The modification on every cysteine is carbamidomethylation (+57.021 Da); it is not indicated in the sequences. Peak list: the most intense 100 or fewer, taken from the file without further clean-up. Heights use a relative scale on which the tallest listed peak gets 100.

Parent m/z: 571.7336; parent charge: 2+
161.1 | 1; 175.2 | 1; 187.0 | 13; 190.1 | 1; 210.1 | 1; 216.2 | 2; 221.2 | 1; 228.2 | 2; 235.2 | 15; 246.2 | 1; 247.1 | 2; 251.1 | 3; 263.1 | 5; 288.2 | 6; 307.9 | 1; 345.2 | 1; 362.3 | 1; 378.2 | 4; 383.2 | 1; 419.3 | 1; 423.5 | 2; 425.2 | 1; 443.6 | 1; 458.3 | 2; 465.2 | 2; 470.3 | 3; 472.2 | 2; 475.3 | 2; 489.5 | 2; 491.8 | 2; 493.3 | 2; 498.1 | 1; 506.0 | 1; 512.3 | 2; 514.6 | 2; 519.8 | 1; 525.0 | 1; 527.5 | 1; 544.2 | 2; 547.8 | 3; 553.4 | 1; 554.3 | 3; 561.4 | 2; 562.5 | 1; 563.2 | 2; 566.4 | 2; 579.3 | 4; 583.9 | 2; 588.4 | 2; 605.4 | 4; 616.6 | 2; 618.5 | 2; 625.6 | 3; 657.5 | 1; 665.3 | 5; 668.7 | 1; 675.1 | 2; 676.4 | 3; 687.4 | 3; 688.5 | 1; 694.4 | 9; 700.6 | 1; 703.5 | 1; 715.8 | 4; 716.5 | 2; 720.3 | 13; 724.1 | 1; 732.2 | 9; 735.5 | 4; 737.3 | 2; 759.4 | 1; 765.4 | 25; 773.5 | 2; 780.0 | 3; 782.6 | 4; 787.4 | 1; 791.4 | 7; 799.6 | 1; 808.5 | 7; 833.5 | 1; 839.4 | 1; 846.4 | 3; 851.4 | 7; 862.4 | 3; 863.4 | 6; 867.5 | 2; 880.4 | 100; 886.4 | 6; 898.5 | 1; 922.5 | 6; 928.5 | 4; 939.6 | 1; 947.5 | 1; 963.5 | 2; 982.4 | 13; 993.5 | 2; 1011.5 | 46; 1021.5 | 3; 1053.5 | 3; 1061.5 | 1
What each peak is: 579.3 y5, 694.4 y6 +D, 765.4 y7 +A, 880.4 y8 +D, 1011.5 y9 +M, 263.1 b2 +MM, 378.2 b3 +D, 720.3 b6 +ADR, 982.4 b8 +FD, 1053.5 b9 +A, 561.4 y5-H2O, 676.4 y6-H2O, 862.4 y8-H2O, 863.4 y8-NH3, 993.5 y9-H2O, 235.2 a2
Call: MMDADRFDAA 99%
Mods: none; Molecular formula: C46H71N13O17S2; Theoretical neutral mass: 1141.4532 Da; Precursor mass error: -0.5 ppm; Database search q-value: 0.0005; Precursor neutral mass: 1141.453 Da

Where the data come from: Protease: trypsin. Spectra were acquired on Orbitrap Fusion Lumos. MS2 resolution: low (0.5 m/z tolerance).